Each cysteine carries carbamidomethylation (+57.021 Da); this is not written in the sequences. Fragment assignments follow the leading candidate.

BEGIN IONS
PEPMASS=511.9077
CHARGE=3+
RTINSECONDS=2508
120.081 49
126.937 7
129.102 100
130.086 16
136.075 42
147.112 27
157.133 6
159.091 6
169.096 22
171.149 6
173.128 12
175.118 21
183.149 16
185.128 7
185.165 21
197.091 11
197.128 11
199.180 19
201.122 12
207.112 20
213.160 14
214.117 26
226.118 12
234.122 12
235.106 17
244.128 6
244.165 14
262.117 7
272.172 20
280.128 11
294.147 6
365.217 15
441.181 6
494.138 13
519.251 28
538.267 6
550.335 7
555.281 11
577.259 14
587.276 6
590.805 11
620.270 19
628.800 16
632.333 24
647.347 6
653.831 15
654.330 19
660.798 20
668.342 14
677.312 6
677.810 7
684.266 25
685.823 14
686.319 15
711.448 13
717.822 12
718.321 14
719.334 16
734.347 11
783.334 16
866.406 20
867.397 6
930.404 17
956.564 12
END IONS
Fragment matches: y1 +K 147.112, y2 +M(ox) 294.147, y3 +M(ox) 441.181, y5 +NE 684.266, y6 +V 783.334, y7 +F 930.404, y10^2 +FDK 660.798, y11^2 +N 717.822, b2 +VN 214.117, y1-18 129.102, y1-17 130.086, y5-64 620.270, y6-64 719.334, y7-64 866.406, y10-64^2 628.800, y11-64^2 685.823, b2-17 197.091, b6-17 734.347, b9-18^2 538.267, immonium F 120.081, y11-64^2 M+1 686.319, y11^2 M+1 718.321
Plausible peptides:
- VNFDKFVNEM(ox)M(ox)K [0.99]
Modifications: oxidation on M10 and oxidation on M11
Molecular formula: C67H104N16O21S2
Matched intensity: 45%
Precursor neutral mass: 1532.701 Da

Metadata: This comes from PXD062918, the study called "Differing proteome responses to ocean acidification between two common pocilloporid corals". Source organism: Stylophora pistillata. Experimental condition: material: whole body tissue; treatment: seawater pCO2 ~940 ppm; time: 62 days; medium: seawater at 28 C; method: Q Exactive HF, label-free. Enzyme: trypsin. Note that fragmentation was by HCD.